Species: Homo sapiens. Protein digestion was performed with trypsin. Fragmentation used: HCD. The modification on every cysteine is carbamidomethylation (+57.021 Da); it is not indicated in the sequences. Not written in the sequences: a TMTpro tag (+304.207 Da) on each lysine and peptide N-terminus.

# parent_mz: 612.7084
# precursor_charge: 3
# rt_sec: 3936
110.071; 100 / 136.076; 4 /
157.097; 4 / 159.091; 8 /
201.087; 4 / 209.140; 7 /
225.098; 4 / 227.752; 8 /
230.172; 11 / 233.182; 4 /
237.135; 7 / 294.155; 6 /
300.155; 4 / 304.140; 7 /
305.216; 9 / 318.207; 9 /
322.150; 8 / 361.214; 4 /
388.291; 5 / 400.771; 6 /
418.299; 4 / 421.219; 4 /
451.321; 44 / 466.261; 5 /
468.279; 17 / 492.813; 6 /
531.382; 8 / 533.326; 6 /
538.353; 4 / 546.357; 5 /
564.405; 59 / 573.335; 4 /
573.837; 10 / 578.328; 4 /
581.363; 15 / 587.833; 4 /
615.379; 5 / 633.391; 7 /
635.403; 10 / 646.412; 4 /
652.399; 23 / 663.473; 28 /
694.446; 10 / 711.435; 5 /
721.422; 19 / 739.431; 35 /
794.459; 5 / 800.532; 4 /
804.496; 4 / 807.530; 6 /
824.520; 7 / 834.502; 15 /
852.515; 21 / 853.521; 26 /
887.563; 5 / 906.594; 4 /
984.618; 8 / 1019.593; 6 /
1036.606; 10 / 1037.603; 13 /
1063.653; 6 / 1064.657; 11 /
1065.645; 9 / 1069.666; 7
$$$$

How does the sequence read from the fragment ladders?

Converting the precursor at m/z 612.7084 (3+) to neutral mass gives 1835.103 Da.

y-ion series, C-terminus onward, starting at 19.018 (water plus a proton):
y1 451.321: +432.303 = K(+304.21)
y2 564.405: +113.084 = L/I
y3 663.473: +99.068 = V
y4 800.532: +137.059 = H
y5 887.563: +87.031 = S
y6 984.618: +97.055 = P
From: last y ion; to: whole peptide (MH+); difference: 851.49 = residues left unassigned

The b series is read from the N-terminus and starts from a proton (1.007):
b1 468.279: +467.272 = Y with the terminal +304.21
b2 581.363: +113.084 = L/I
b3 652.399: +71.036 = A
b4 739.431: +87.032 = S
b5 852.515: +113.084 = L/I
b7 1036.606: +184.091 = a gap that could be P + S

Peptide match YLASLPSHVLK; calc. mass 1835.117 Da. The mass differences alone cannot distinguish L from I.

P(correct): 0.90
Identified fragments:
* 451.321 = y1+
* 564.405 = y2+
* 663.473 = y3+
* 800.532 = y4+
* 400.771 = y4++
* 887.563 = y5+
* 984.618 = y6+
* 492.813 = y6++
* 468.279 = b1+
* 581.363 = b2+
* 652.399 = b3+
* 739.431 = b4+
* 852.515 = b5+
* 1036.606 = b7+
* 721.422 = b4-H2O+
* 834.502 = b5-H2O+
* 578.328 = b8-H2O++
* 711.435 = a4+
* 824.520 = a5+
* 209.140 = int. HV-CO
* 225.098 = int. SH
* 237.135 = int. HV
* 304.140 = int. PSH-H2O
* 322.150 = int. PSH
* 421.219 = int. PSHV
* 110.071 = immonium H
* 136.076 = immonium Y
* 305.216 = whole tag
Another precursor seems to contribute: IIYIVHDEVK/3 at m/z 613.04, with b2+ 531.382, b3+ 694.446, y4+ 794.459, b4+ 807.530, b5+ 906.594